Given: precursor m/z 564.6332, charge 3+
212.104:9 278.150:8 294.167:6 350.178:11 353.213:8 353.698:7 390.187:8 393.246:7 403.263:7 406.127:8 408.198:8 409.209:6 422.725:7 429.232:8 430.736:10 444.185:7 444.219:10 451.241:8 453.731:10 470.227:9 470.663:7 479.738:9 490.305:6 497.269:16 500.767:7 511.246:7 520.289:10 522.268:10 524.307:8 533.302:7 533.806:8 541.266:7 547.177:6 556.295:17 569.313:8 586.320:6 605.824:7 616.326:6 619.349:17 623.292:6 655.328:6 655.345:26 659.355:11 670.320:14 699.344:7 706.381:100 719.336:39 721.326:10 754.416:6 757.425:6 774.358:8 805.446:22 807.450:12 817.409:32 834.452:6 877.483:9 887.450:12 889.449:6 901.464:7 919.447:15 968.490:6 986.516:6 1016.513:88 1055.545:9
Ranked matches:
  KKEETAEAVSVIEMK (0.90)
Molecular formula: C72H126N18O26S; Mass error: -2.0 ppm; Matched intensity: 29%; Bond coverage: 6 of 14; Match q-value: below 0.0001; Precursor neutral mass: 1690.878 Da
Ion assignments: y2 = 278.150; y6^2 = 353.698; int(SVIE) = 429.232; b8^2 = 444.219; b4-H2O = 497.269; y4 = 520.289; b5 = 616.326; y5 = 619.349; y6 = 706.381; y7 = 805.446; b8 = 887.450; b9-H2O = 968.490; b9 = 986.516; b10-H2O = 1055.545

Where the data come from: Species sampled: Flavobacterium johnsoniae. Recorded for this sample: medium: CYE medium. Proteolytic enzyme: trypsin. Acquisition instrument: timsTOF Pro.